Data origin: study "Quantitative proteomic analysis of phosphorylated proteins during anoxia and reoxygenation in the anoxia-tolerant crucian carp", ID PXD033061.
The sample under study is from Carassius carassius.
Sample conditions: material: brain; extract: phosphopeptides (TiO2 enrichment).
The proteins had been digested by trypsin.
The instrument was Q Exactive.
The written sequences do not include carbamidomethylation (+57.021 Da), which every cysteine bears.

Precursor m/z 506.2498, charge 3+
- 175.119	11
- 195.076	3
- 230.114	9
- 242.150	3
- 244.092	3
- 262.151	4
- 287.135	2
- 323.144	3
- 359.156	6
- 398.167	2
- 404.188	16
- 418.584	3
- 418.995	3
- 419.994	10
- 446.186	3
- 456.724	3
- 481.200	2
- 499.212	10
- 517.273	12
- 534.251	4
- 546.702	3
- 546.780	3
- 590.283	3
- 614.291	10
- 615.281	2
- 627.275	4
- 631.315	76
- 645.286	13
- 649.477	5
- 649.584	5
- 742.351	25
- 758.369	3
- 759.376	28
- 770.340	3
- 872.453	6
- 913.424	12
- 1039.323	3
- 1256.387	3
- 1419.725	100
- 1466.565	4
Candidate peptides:
1. TQESAQLQNLNDR (0.99)
Modified residues: none
Chemical formula: C60H101N21O25
Mass error: -0.1 ppm
Explained intensity: 56%
Backbone bonds with an ion: 9 of 12
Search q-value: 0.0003
Protein: Neurofilament light polypeptide (neflb, A0A6P6PW49)
Location: 81-93
Order not fixed by the main ion series: T1-Q2, A5-Q6, N11-D12
Assigned peaks: 175.119 -> y1; 404.188 -> y3; 517.273 -> y4; 631.315 -> y5; 759.376 -> y6; 872.453 -> y7; 230.114 -> b2; 359.156 -> b3; 446.186 -> b4; 645.286 -> b6; 758.369 -> b7; 614.291 -> y5-NH3; 742.351 -> y6-NH3; 499.212 -> b5-H2O; 627.275 -> b6-H2O; 242.150 -> QL internal; 287.135 -> SAQ internal